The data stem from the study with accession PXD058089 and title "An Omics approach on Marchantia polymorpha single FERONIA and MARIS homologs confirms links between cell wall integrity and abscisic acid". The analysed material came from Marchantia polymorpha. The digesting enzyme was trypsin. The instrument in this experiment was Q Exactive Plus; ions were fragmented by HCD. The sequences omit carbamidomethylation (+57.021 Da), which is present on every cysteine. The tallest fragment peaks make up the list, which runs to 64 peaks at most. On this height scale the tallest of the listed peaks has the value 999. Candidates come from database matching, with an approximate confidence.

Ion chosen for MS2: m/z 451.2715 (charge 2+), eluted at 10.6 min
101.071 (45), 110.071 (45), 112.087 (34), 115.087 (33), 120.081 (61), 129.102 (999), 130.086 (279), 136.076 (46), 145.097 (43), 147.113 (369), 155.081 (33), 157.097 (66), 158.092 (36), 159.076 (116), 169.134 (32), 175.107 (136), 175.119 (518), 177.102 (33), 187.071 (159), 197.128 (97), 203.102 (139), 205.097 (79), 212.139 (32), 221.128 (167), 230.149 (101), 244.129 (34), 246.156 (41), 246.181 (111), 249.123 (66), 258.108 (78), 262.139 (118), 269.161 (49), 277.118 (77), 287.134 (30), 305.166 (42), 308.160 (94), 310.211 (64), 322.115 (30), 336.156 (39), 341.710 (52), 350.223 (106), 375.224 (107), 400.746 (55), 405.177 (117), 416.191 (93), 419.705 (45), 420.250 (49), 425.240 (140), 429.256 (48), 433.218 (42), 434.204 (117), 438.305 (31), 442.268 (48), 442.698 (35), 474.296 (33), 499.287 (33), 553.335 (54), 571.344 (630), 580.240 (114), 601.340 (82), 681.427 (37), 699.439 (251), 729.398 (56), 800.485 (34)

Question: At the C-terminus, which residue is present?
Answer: Lysine (K).

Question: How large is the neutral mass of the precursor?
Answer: Neutral mass: 900.528 Da; formula: (m/z − 1.00728) × 2.

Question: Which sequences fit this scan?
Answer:
1. TTKPVLDK, 0.99

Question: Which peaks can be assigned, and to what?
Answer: 147.11 = y1 | 262.14 = y2 | 375.22 = y3 | 474.30 = y4 | 571.34 = y5 | 699.44 = y6 | 350.22 = y6++ | 800.49 = y7 | 400.75 = y7++ | 203.10 = b2 | 129.10 = y1-H2O | 130.09 = y1-NH3 | 244.13 = y2-H2O | 553.34 = y5-H2O | 681.43 = y6-H2O | 341.71 = y6-NH3++ | 175.11 = a2 | 442.27 = prec-H2O++ | 310.21 = int(PVL) | 425.24 = int(PVLD) | 438.31 = int(KPVL)

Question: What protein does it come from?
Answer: phosphoglycerate mutase (2,3-diphosphoglycerate-independent) (AXG93_2528s1830, A0A176WRA1), residues 482 to 489; it is shared, with other genes numbering 1.

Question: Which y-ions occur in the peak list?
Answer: y1, y2, y3, y4, y5, y6 and y7.

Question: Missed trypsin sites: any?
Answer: The peptide contains none.